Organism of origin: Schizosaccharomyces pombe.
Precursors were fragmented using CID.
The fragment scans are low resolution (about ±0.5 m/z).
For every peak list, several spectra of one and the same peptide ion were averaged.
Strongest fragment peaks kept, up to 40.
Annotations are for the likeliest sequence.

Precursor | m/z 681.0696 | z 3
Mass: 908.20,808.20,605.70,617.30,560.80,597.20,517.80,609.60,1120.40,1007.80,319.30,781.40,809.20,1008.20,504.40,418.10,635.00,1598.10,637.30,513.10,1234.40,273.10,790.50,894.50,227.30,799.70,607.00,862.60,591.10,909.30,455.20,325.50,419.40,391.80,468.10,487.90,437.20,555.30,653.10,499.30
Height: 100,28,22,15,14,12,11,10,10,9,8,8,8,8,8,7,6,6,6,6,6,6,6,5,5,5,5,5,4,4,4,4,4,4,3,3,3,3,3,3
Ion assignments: y3 +TAK = 319.30 | y4 +V = 418.10 | y7 +FDQ = 808.20 | y9++ +LL = 517.80 | y17++ = 908.20 | b2 +LL = 227.30 | b8 = 781.40 | b9 +L = 894.50 | b10 +L = 1007.80 | b10++ = 504.40 | b11 +L = 1120.40 | b11++ = 560.80 | b12++ +L = 617.30 | y7-H2O = 790.50 | y7 13C = 809.20
Peptide matches: {"LLPAVASELLLLFDQVTAK": 0.90}
Chemical formula: C96H161N21O27; From protein: Exocyst complex component exo70 (exo70, Q10339); Organism: Schizosaccharomyces pombe